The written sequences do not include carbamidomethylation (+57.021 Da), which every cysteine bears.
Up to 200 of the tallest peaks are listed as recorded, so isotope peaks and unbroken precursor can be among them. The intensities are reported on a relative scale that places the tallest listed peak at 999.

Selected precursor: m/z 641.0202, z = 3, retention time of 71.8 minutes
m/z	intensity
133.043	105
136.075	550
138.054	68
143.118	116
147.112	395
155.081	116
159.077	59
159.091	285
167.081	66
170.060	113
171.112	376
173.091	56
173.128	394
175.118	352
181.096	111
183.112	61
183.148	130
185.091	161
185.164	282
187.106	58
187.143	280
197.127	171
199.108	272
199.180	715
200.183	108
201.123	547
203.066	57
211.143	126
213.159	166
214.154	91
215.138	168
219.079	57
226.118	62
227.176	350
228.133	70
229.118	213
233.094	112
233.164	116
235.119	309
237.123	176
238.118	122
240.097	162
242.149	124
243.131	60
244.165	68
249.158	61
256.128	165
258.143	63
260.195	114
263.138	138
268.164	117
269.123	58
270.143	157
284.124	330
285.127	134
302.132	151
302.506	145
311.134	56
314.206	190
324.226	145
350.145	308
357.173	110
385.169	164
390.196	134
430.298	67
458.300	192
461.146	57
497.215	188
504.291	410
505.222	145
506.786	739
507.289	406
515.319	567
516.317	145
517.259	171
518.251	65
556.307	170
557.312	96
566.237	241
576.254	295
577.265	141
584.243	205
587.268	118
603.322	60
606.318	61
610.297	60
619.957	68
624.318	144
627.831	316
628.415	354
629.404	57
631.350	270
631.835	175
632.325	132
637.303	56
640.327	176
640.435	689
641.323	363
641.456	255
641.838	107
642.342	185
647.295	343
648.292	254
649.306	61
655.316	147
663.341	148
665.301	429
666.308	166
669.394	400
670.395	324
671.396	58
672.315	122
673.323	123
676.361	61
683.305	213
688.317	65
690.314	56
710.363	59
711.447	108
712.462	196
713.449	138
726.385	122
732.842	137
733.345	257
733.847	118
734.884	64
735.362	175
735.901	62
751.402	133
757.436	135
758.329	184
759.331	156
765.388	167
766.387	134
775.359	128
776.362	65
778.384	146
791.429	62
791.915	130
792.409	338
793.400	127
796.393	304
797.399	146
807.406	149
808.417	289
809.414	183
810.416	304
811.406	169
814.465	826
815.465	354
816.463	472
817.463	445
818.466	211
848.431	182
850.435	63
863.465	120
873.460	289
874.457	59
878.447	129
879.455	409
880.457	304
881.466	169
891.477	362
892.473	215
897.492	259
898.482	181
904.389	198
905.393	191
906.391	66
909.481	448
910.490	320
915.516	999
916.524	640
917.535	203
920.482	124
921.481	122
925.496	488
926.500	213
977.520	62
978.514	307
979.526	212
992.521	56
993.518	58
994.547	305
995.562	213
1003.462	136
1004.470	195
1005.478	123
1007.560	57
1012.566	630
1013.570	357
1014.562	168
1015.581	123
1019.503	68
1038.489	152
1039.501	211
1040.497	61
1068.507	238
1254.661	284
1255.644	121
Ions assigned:
y1 147.112
a2 199.180
a2 M+1 200.183
b2 227.176
internal PTG-H2O 238.118
y5-H2O++ 249.158
internal PTG 256.128
y2 260.195
internal LGP 268.164
b3 324.226
internal PHD 350.145
internal GELG 357.173
internal PTGE 385.169
y4 458.300
internal PHDF 497.215
y10++ 506.786
y10++ M+1 507.289
y5 515.319
y5 M+1 516.317
internal PHDFS 584.243
y17+++ 603.322
y7 757.436
b7-H2O 792.409
b7 810.416
y8 814.465
y8 M+1 815.465
b8-H2O 891.477
b8-H2O M+1 892.473
y9-H2O 897.492
y9-NH3 898.482
b8 909.481
b8 M+1 910.490
y9 915.516
y9 M+1 916.524
y9 M+2 917.535
y10-H2O 994.547
y10 1012.566
y10 M+1 1013.570
Best candidate: ILPHDFSVPTGELGPTLK [very strong, 99%]
Modifications: none
Chemical formula: C89H141N21O26
Monoisotopic mass: 1920.0357 Da
Protein: long-chain-fatty-acid--CoA ligase (100122465, A0A7M7H974)
Protein's organism: Nasonia vitripennis
Likely interfering peptide: KQADIIFVVEQAADNEK, charge 3, m/z 640.00; its peaks: y3 390.196, y4 505.222, b5 556.307, y6 647.295, b6 669.394, y7 775.359, b7 816.463, y9 1003.462

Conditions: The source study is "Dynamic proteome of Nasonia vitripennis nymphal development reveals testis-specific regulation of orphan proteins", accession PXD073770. Derived from Nasonia vitripennis. enzyme=trypsin. Acquisition was done on Q Exactive HF.